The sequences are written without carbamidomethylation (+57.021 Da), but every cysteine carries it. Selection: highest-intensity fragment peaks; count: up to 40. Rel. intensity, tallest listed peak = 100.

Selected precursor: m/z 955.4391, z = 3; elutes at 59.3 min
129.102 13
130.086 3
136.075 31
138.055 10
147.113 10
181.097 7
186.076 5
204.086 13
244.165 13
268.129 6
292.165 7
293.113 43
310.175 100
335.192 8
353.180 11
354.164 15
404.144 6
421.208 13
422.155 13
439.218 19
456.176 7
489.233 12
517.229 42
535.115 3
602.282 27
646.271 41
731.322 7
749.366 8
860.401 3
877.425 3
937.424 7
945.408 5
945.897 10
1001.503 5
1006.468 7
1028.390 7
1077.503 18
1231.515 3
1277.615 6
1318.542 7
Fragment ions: 129.102 = y1-H2O, 130.086 = y1-NH3, 147.113 = y1, 335.192 = y3, 439.218 = y8 2+, 749.366 = y7, 860.401 = y8-NH3, 877.425 = y8, 937.424 = y18-H2O 2+, 1006.468 = y9, 1077.503 = y10, 1231.515 = b11, 1277.615 = y12, 1318.542 = b12
Call: [Acetyl]-TTDEGAKNNEESPTATVAEQGEDITSK - 90%
Monoisotopic mass: 2863.2843 Da | Bond coverage: 9 of 26 | Protein match: Peptidyl-prolyl cis-trans isomerase FKBP5 (FKBP5, Q13451) | Protein positions: 2-28 | Residues whose order the peaks leave open: T1-E11, P13-A15, T16-V17, G21-I24, T25-S26

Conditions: The material is from Homo sapiens. Sample conditions: method: strong cation exchange fractionation; extract: strong cation exchange peptide fraction; fraction: SCX fraction 2. The proteins were cleaved with trypsin. MS2 fragmentation method: HCD.